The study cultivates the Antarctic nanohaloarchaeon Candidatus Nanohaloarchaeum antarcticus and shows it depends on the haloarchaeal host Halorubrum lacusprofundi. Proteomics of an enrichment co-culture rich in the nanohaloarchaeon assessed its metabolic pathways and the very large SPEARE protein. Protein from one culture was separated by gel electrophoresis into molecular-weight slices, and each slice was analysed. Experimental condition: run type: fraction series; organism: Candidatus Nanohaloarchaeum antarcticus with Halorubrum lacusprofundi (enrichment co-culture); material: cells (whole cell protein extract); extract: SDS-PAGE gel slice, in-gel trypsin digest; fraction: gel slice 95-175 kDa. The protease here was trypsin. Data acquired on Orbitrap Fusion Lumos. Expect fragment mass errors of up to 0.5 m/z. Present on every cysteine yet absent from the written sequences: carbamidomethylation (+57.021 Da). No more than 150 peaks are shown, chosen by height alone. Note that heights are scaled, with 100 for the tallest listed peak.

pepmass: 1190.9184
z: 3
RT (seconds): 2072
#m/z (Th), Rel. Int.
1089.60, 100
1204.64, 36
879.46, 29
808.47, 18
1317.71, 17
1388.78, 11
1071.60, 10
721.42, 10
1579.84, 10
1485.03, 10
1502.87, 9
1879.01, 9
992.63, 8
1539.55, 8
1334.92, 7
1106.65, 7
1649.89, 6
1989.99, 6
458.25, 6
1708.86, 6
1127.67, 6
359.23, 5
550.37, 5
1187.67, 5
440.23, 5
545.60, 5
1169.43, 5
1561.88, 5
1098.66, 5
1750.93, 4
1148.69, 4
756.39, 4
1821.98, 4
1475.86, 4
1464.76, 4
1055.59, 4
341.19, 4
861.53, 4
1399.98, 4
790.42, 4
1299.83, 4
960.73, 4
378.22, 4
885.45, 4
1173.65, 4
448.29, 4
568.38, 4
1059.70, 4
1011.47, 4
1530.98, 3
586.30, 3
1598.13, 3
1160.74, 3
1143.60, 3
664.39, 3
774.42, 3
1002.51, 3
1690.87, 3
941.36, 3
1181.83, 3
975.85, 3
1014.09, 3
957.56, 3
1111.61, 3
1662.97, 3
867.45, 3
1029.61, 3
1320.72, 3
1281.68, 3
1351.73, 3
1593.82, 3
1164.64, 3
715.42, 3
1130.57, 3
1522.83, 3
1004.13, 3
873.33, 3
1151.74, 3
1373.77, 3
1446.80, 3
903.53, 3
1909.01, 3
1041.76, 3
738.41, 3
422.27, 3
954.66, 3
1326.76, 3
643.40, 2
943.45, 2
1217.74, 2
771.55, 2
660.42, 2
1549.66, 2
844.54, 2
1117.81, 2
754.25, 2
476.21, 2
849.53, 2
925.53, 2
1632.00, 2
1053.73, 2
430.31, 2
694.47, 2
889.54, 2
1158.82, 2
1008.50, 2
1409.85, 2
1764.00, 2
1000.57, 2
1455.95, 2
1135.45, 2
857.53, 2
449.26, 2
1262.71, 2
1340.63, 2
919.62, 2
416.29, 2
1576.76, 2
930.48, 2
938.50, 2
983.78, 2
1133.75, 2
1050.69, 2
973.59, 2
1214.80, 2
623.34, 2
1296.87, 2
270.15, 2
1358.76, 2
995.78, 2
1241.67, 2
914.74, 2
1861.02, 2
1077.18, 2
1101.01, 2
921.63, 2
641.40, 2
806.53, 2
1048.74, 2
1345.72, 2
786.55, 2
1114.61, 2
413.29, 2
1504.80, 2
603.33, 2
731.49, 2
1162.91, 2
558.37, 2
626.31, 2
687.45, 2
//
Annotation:
359.23	b4-H2O
378.22	y4
458.25	b5-H2O
476.21	b5
550.37	y6
586.30	b6-H2O
643.40	b7-H2O
664.39	y7
721.42	y8
774.42	b8
790.42	y9-H2O
808.47	y9
879.46	y10
903.53	b9
992.63	y11
1071.60	y12-H2O
1089.60	y12
1187.67	y13-NH3
1204.64	y13
1241.67	b25^2
1262.71	y26^2
1317.71	y14
1334.92	y28^2
1358.76	b14-H2O
1388.78	y15
1455.95	y30^2
1502.87	y16
1504.80	b15
1539.55	y32-H2O^2
1649.89	y17
1662.97	b17
1750.93	y18
1821.98	y19
1909.01	y20
Proposed peptide: TSTSVQGLEGSDTLKGTSATFNALDPIASGNTASGSK
Estimated probability: 0.99
Molecular formula: C148H244N42O60
Calculated monoisotopic mass: 3569.7333 Da
Intensity explained: 49%
Observed mass: 3569.733 Da
Residues the ladder does not order: T1-V5, Q6-G7, G10-S11, D12-K15, G16-T17, T32-A33, S34-K37